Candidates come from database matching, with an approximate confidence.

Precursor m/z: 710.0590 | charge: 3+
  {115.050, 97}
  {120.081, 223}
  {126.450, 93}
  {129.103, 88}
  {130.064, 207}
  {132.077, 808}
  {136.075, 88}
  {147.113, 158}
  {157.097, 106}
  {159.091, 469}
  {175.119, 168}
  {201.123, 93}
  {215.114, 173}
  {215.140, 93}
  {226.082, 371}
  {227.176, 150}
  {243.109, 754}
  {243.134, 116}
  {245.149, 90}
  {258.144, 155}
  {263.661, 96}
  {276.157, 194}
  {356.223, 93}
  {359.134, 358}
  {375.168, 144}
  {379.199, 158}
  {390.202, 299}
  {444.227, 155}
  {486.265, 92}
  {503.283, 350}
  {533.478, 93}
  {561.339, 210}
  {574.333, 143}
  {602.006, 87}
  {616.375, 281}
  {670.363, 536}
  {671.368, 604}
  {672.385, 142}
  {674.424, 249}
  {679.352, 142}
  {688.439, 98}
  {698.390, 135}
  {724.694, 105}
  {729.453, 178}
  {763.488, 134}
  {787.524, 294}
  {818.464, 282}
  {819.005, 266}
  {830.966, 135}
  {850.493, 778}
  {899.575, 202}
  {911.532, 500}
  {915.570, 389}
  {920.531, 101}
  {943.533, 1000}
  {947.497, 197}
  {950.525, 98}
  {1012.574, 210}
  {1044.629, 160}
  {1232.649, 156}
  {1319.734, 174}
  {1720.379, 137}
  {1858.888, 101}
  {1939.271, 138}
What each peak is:
| m/z | ion |
|---|---|
| 147.113 | y1+ +K |
| 276.157 | y2+ +E |
| 390.202 | y3+ +N |
| 503.283 | y4+ +L |
| 616.375 | y5+ +L |
| 729.453 | y6+ +I |
| 850.493 | y15++ |
| 943.533 | y16++ +W |
| 243.109 | b2+ +NQ |
| 129.103 | y1-H2O+ |
| 258.144 | y2-H2O+ |
| 356.223 | y6-H2O++ |
| 911.532 | y16-CH4SO++ |
| 226.082 | b2-NH3+ |
| 215.114 | a2+ |
| 159.091 | Imm-W |
Proposed peptide: NQWSM(ox)SRPLLGLILLNEK
Estimated probability: 90%
Modified residues: oxidation on M5 | Chemical formula: C95H158N26O27S | Calculated mass: 2127.1510 Da | Precursor mass error: +1.9 ppm | Cleavages seen: 8 of 17 | From protein: Exportin-7 (XPO7, Q9UIA9) | Taxon: Homo sapiens | Observed mass: 2127.155 Da

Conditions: Material from Homo sapiens was analysed. The protease here was trypsin. Frag. method: HCD.